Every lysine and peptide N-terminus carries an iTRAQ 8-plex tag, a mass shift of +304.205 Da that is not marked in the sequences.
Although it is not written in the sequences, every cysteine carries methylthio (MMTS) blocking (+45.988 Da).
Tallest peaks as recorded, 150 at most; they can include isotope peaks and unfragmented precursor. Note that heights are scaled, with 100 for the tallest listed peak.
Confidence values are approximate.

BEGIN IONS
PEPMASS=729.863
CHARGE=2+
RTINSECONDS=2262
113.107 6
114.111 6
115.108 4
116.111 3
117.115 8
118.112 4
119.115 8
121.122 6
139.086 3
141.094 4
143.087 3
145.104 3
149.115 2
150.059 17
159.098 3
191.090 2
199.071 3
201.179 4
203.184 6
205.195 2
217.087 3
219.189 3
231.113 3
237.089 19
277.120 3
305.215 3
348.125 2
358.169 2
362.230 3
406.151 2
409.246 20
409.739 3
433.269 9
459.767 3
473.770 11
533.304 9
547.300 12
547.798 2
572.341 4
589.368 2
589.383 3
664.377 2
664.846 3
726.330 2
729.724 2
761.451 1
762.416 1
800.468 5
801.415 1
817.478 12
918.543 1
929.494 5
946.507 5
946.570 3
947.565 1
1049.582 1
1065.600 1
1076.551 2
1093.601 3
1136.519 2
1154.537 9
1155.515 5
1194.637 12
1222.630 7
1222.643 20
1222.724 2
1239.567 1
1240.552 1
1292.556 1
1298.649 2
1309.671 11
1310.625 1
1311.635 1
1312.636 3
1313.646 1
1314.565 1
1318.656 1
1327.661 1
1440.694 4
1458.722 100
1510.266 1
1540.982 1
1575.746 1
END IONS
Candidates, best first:
1) QRIDEFESM (prob. 98%)
Modified residues: only the fixed ones
Monoisotopic mass: 1457.7127 Da
Matched intensity: 70%
Backbone bonds with an ion: 7 of 8
Observed mass: 1457.711 Da
Assigned peaks:
150.059	y1+
237.089	y2+
433.269	b1+
589.368	b2+
817.478	b4+
409.246	b4++
946.507	b5+
473.770	b5++
1093.601	b6+
547.300	b6++
1222.643	b7+
1309.671	b8+
348.125	y3-H2O+
572.341	b2-NH3+
800.468	b4-NH3+
929.494	b5-NH3+
1076.551	b6-NH3+
1065.600	a6+
1194.637	a7+
1458.722	parent+
305.215	whole tag
113.107	reporter ion
114.111	reporter ion
115.108	reporter ion
116.111	reporter ion
117.115	reporter ion
118.112	reporter ion
119.115	reporter ion
121.122	reporter ion
547.798	b6++ iso1

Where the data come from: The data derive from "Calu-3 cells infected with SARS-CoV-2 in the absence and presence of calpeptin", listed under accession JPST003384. The sample analysed here came from Homo sapiens. Conditions of this sample: strain: Calu-3; material: cells. The enzyme used for digestion was trypsin. Acquisition was done on TripleTOF 5600.